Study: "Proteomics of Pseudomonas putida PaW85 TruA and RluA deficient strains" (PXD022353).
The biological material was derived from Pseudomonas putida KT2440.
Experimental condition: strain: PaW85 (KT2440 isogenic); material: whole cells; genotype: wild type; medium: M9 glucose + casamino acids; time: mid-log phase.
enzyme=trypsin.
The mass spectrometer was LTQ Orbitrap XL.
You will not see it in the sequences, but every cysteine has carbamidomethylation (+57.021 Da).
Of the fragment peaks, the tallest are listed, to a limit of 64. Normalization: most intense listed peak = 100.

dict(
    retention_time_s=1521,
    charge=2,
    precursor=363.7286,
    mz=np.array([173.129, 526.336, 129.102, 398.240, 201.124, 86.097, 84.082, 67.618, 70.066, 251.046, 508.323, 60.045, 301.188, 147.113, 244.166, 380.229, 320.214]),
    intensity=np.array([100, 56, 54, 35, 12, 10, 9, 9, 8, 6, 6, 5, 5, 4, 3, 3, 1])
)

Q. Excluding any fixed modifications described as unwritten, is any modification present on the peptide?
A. No reportable modification.

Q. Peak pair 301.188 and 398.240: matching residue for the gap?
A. A residue mass of 97.053, that of proline (P), matches the observed gap of 97.052.

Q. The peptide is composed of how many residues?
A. 7 residues.

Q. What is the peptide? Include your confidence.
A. {"SIKPGPK": "99%"}

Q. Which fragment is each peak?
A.
m/z 147.11: y1
m/z 244.17: y2
m/z 301.19: y3
m/z 398.24: y4
m/z 526.34: y5
m/z 320.21: y6++
m/z 201.12: b2
m/z 129.10: y1-H2O
m/z 380.23: y4-H2O
m/z 60.05: a1
m/z 173.13: a2
m/z 70.07: Imm-P
m/z 84.08: Imm-K-NH3
m/z 86.10: Imm-L/I

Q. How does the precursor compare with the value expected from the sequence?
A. Calc. m/z 363.7291, error -1.3 ppm.

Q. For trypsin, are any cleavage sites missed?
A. No, none.

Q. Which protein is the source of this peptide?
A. Uncharacterized protein (PP_0023, Q88RV6), residues 2 to 8.

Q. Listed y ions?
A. y1, y2, y3, y4, y5 and y6.